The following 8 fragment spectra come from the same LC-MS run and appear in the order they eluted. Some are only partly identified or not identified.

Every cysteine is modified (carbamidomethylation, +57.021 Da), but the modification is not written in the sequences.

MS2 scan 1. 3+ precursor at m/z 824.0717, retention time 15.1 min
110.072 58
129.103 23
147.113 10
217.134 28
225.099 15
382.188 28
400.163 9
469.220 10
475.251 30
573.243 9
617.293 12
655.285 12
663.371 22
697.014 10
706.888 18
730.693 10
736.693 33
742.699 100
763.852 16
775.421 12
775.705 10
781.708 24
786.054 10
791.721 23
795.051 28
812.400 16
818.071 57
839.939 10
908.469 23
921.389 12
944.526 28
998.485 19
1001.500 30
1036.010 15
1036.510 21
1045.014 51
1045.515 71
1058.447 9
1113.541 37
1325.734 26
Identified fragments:
- 110.072: Imm-H
- 129.103: y1-H2O
- 147.113: y1
- 217.134: a2
- 225.099: int. HS
- 382.188: b3
- 469.220: b4
- 475.251: y5
- 573.243: b10++
- 655.285: b6
- 663.371: y13++
- 697.014: y20+++
- 706.888: y14++
- 742.699: y21+++
- 763.852: b14++
- 775.421: y15++
- 791.721: y22+++
- 818.071: precursor-H2O+++
- 839.939: y16++
- 908.469: y17++
- 921.389: b8
- 944.526: y9
- 998.485: b18++
- 1001.500: y19++
- 1036.010: y20-H2O++
- 1036.510: y20-NH3++
- 1045.014: y20++
- 1045.515: y20++ isotope
- 1058.447: b9
- 1113.541: y21++
- 1325.734: y13
Sequence: PFHSGEHEHSPAGRPPFKPSGSK
Confidence: very strong
Modifications: none
Formula: C110H160N34O32
Calculated mass: 2469.1938 Da
Intensity explained: 84%
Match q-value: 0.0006
Residues the ladder does not order: G5-E6, P11-R14, P15-K18, P19-S22

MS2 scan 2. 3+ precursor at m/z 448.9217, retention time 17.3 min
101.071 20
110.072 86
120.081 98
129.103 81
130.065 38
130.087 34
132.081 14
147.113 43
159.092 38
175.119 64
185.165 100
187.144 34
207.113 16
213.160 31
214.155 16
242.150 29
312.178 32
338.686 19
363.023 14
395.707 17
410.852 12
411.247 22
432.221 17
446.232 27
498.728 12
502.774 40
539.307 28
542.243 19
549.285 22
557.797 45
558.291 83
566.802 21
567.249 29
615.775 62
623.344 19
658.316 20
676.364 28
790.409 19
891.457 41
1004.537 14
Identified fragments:
- 101.071: Imm-Q
- 110.072: Imm-H
- 175.119: y1
- 185.165: a2
- 213.160: b2
- 214.155: int. LQ-CO
- 242.150: int. LQ
- 312.178: y2
- 338.686: y5++
- 395.707: y6++
- 411.247: y3
- 446.232: y7++
- 502.774: y8++
- 539.307: y4
- 557.797: y9-H2O++
- 558.291: y9-NH3++
- 566.802: y9++
- 623.344: y10++
- 676.364: y5
- 790.409: y6
- 891.457: y7
- 1004.537: y8
Sequence: VLQLTNHQVHR
Confidence: very strong
Modifications: none
Formula: C58H97N21O16
Calculated mass: 1343.7422 Da
Intensity explained: 57%
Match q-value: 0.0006
Peptide ends: one end was not made by the enzyme
Residues the ladder does not order: none

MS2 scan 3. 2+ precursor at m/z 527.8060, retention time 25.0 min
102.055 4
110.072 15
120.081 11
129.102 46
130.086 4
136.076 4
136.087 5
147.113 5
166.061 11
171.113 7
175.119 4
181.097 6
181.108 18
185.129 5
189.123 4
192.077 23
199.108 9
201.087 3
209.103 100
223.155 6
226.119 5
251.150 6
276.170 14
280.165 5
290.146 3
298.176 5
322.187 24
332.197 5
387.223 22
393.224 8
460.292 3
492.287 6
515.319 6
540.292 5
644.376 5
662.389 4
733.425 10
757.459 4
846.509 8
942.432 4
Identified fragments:
- 110.072: Imm-H
- 120.081: Imm-F
- 171.113: y2-H2O
- 181.097: int. PT-H2O
- 181.108: a2
- 185.129: int. IA
- 189.123: y2
- 199.108: int. PT
- 209.103: b2
- 223.155: int. HI-CO
- 251.150: int. HI
- 276.170: int. FK
- 280.165: int. PTV-H2O
- 298.176: int. PTV
- 322.187: b3
- 332.197: int. IAF
- 387.223: y4
- 393.224: b4
- 460.292: int. IAFK
- 492.287: y9++
- 515.319: y5
- 540.292: b5
- 644.376: y6-H2O
- 662.389: y6
- 733.425: y7
- 846.509: y8
Sequence: AHIAFKPTVA
Confidence: very strong
Modifications: none
Formula: C50H79N13O12
Calculated mass: 1053.5971 Da
Intensity explained: 71%
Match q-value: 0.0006
Peptide ends: one end was not made by the enzyme
Residues the ladder does not order: P7-T8, V9-A10

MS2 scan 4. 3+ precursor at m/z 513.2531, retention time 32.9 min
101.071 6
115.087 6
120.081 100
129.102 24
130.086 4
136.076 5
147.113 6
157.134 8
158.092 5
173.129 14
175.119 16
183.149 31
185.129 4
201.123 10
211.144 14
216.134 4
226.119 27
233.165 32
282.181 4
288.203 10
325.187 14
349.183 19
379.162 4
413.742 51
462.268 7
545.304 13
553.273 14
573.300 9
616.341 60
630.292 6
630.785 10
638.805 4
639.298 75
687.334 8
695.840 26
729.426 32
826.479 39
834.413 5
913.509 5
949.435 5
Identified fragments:
- 120.081: Imm-F
- 158.092: y1-NH3
- 173.129: int. LS-CO
- 175.119: y1
- 201.123: int. LS
- 233.165: a2
- 349.183: y3
- 462.268: y4
- 553.273: y9++
- 573.300: y5
- 630.292: b11-NH3++
- 630.785: y11-NH3++
- 638.805: b11++
- 639.298: y11++
- 695.840: y12++
- 834.413: y7
- 949.435: y8
Sequence: FLGDRDFNQ[Ammonia-loss]LSSR
Confidence: weak
Other candidates: FLGDRDFN[Ammonia-loss]QLSSR, very weak

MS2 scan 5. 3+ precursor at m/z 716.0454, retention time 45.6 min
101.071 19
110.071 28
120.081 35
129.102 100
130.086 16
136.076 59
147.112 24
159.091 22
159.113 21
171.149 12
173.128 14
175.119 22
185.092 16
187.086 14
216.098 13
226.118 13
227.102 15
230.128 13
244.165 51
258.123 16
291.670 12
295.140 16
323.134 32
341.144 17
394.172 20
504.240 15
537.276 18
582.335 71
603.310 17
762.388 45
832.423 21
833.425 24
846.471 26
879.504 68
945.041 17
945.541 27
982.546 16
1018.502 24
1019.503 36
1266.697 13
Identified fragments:
- 101.071: Imm-Q
- 110.071: Imm-H
- 120.081: Imm-F
- 129.102: y1-H2O
- 130.086: y1-NH3
- 147.112: y1
- 171.149: a2
- 244.165: y2
- 341.144: int. PQN[Deamidated]
- 537.276: b5
- 762.388: b7
- 846.471: y7
- 945.541: y8
Sequence: VVNHSPQPQN[Deamidated]VVFDVQIPK
Confidence: moderate
Other candidates: VVNHSPQPQ[Deamidated]NVVFDVQIPK, very weak

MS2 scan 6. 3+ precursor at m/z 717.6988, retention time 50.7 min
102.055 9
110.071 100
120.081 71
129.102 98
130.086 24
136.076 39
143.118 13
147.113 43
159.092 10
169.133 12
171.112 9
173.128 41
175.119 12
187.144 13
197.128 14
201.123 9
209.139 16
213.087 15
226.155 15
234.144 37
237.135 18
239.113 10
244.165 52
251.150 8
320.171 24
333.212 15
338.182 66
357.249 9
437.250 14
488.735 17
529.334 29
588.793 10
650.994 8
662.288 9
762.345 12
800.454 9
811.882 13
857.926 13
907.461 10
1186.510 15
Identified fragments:
- 110.071: Imm-H
- 120.081: Imm-F
- 129.102: y1-H2O
- 130.086: y1-NH3
- 147.113: y1
- 169.133: int. VP-CO
- 173.128: a2
- 197.128: int. VP
- 201.123: b2
- 209.139: int. HV-CO
- 234.144: y2
- 237.135: int. HV
- 251.150: int. LH
- 320.171: b3-H2O
- 333.212: y3
- 338.182: b3
- 437.250: b4
- 529.334: y5
- 650.994: y18+++
- 762.345: b14++
- 800.454: y8
- 811.882: b15++
- 857.926: y16++
- 907.461: y17++
Sequence: SLHVLDTFD[Dehydrated]GHFDGVPVVSK
Confidence: very weak
Other candidates: SLHVLD[Dehydrated]TFDGHFDGVPVVSK, very weak; SLHVLDT[Dehydrated]FDGHFDGVPVVSK, very weak

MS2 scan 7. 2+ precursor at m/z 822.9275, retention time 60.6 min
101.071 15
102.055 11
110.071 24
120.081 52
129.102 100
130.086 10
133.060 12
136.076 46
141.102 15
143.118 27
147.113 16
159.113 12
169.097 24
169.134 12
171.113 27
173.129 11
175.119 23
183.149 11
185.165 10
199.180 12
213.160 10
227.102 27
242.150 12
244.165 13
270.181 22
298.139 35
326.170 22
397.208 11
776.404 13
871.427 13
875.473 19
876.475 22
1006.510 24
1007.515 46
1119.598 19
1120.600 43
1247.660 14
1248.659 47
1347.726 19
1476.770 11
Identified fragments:
- 101.071: Imm-Q
- 102.055: Imm-E
- 141.102: a2
- 169.097: b2
- 175.119: y1
- 298.139: b3
- 326.170: int. PEV
- 397.208: b4
- 776.404: y6
- 875.473: y7
- 1006.510: y8
- 1119.598: y9
Sequence: APEVQ[Deamidated]LMVQSSWLR
Confidence: strong
Modifications: deamidation on Q5
Formula: C73H117N19O22S
Calculated mass: 1643.8341 Da
Intensity explained: 25%
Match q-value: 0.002
Residues the ladder does not order: A1-P2, Q9-L13

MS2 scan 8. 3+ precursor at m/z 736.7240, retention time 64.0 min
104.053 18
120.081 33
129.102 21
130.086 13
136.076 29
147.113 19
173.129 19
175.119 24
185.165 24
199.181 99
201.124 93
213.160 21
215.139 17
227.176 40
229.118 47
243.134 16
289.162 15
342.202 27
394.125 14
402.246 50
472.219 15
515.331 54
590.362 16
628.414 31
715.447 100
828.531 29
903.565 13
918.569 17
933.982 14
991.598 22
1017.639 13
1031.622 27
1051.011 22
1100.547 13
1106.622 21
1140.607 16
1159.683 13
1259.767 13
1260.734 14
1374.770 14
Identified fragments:
- 129.102: y1-H2O
- 130.086: y1-NH3
- 136.076: Imm-Y
- 147.113: y1
- 201.124: a2
- 229.118: b2
- 342.202: b3
- 394.125: int. DDY
- 590.362: y5
- 903.565: y8
- 933.982: y17++
- 1031.622: y10
- 1159.683: y11
- 1260.734: y12
- 1374.770: y13
Sequence: DLLDDYVNTQGASLLSLSRK
Confidence: strong
Modifications: none
Formula: C95H158N26O34
Calculated mass: 2207.1434 Da
Intensity explained: 34%
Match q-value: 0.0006
Peptide ends: one end was not made by the enzyme
Residues the ladder does not order: D1-L2, D4-V7, G11-A12, S13-L15, S16-R19

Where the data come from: Protease: trypsin. The instrument used was Q Exactive HF-X.